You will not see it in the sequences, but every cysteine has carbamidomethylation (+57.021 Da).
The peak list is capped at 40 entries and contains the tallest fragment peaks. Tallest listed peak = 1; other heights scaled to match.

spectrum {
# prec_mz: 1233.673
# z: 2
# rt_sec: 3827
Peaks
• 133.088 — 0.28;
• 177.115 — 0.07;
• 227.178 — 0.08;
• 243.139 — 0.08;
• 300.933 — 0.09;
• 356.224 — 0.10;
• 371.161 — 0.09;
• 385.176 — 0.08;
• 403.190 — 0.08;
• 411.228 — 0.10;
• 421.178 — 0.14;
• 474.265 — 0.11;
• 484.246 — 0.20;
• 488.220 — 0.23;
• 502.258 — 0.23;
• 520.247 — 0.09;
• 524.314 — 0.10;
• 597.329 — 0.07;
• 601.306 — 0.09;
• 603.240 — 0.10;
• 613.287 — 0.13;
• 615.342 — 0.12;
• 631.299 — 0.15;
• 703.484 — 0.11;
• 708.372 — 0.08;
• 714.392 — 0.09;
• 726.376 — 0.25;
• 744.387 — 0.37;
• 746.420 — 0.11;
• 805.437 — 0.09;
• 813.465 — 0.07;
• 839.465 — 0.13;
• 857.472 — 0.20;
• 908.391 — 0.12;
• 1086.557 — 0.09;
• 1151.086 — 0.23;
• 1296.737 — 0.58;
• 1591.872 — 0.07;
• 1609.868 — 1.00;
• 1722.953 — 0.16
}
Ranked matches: {"LSDSVLELPTDPSFFDKLTTIK": 0.90}
Formula: C113H180N24O37 | Bond coverage: 7 of 21 | Protein: Cysteine--tRNA ligase (cysS, A0A2R7ZQV7) | Protein's organism: Carnobacterium divergens | Neutral mass: 2465.331 Da
Peak identities:
- internal-LE, 243.139
- internal-LEL, 356.224
- b4-H2O, 385.176
- b4, 403.190
- a5, 474.265
- b5-H2O, 484.246
- b5, 502.258
- b6-H2O, 597.329
- b6, 615.342
- y6, 703.484
- b7-H2O, 726.376
- b7, 744.387
- y14 2+, 805.437
- b8-H2O, 839.465
- b8, 857.472
- y11, 1296.737
- y14, 1609.868
- y15, 1722.953

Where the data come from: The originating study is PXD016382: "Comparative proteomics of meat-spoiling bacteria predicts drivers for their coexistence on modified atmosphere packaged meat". The peptides result from digestion with trypsin. Mass spectrometer: Q Exactive HF-X. Fragmentation method: HCD.